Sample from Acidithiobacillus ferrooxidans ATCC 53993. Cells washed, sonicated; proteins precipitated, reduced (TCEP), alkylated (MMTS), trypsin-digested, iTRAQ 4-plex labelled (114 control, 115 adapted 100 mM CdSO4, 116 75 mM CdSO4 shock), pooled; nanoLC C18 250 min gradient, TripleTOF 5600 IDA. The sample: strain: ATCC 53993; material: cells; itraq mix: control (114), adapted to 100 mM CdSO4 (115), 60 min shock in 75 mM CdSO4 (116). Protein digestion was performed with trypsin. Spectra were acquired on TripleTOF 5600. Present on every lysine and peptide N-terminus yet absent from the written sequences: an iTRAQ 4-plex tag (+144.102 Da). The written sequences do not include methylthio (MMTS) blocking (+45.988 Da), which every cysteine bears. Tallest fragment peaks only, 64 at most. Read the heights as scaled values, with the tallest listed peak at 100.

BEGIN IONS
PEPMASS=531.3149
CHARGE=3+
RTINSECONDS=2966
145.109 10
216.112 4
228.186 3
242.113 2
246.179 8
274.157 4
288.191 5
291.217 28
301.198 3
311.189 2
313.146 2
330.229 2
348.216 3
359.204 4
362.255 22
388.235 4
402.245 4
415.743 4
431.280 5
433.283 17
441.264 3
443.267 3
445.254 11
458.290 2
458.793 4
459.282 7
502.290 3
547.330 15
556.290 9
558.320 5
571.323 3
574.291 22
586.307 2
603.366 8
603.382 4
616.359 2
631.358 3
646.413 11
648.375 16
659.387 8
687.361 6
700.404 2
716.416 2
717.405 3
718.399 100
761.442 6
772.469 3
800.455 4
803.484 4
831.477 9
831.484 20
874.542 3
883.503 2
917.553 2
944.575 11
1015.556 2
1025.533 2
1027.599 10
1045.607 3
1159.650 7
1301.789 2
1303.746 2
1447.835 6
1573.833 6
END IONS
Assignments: 291.217 y(1)+, 362.255 y(2)+, 433.283 y(3)+, 547.330 y(4)+, 648.375 y(5)+, 874.542 y(7)+, 274.157 b(1)+, 603.366 b(3)+, 718.399 b(4)+, 831.484 b(5)+, 944.575 b(6)+, 1045.607 b(7)+, 1159.650 b(8)+, 631.358 y(5)-NH3+, 1301.789 y(10)-NH3+, 1027.599 b(7)-H2O+, 571.323 b(8)-H2O++, 803.484 a(5)+, 445.254 internal GKD, 145.109 whole tag
Matches:
1) EGKDILTNAAK: 0.99
Modifications: only the fixed ones; Molecular formula: C61[13C]9H122N17[15N]3O21; Monoisotopic mass: 1590.9306 Da; Intensity explained: 60%; Cleavages seen: 9 of 10; Taxon: Acidithiobacillus ferrooxidans; Precursor neutral mass: 1590.923 Da